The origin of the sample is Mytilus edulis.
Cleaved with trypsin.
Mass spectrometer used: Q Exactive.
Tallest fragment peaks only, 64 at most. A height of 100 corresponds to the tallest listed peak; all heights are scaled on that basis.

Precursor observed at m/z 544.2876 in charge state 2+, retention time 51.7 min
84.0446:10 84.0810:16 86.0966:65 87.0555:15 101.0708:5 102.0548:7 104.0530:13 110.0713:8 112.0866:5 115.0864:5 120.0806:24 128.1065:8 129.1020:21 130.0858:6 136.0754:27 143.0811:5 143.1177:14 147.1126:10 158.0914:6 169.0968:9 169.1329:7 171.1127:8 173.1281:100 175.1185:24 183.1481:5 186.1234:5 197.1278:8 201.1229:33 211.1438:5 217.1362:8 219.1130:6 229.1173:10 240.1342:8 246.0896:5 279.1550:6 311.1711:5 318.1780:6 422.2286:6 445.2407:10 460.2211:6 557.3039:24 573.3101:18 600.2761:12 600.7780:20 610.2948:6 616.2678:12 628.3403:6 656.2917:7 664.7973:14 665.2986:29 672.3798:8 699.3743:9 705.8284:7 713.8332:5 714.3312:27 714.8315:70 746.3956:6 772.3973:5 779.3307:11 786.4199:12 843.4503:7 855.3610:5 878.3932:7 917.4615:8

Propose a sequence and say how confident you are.
1) VAMNVLNNGR, 99%

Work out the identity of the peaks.
175.1185 -> y1, 460.2211 -> y4, 573.3101 -> y5, 672.3798 -> y6, 786.4199 -> y7, 917.4615 -> y8, 171.1127 -> b2, 158.0914 -> y1-NH3, 143.1177 -> a2, 86.0966 -> Imm-L/I, 87.0555 -> Imm-N, 104.0530 -> Imm-M, 112.0866 -> Imm-R-NH3